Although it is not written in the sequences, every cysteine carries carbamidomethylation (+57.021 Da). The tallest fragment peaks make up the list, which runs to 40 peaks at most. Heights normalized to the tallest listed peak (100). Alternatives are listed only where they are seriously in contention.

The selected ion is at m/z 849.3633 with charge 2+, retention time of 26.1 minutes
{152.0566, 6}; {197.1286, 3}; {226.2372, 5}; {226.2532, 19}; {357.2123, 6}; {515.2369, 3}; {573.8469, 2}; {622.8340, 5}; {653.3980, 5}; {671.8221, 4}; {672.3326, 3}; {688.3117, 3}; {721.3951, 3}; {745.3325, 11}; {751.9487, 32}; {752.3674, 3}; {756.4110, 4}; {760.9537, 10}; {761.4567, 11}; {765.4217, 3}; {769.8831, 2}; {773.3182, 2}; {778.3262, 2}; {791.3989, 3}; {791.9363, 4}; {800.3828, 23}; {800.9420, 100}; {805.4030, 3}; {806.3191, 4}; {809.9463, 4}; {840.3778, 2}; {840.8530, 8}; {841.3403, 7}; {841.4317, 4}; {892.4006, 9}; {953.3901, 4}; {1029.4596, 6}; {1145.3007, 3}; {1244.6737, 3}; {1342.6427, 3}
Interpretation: YNNNYHFGGGGGGNNR (highly likely)
Chemical formula: C71H96N26O24; Theoretical neutral mass: 1696.7091 Da; Mass error: +1.7 ppm; Intensity explained: 15%; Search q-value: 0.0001; Protein match: RNA-binding KH domain-containing protein RCF3 (RCF3, Q8W4B1); Protein positions: 28-43; Protein's organism: Arabidopsis thaliana; Neutral mass: 1696.712 Da
Fragment ions: y8 at 688.3117, y9 +G at 745.3325, y10 +F at 892.4006, y11 +H at 1029.4596, y11 2+ at 515.2369, b6 at 806.3191, b7 +F at 953.3901, a6 at 778.3262, precursor-NH3 2+ at 840.8530

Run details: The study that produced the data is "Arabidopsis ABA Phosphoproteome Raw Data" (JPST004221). Sample from Arabidopsis thaliana. Experimental condition: strain: Col-0; genotype: wild type; material: root; treatment: abscisic acid (ABA); dose: 50 µM; time: 0 min; extract: phosphopeptide enrichment (HAMMOC). Peptides were generated by digestion with trypsin. Setup: Q Exactive, HCD.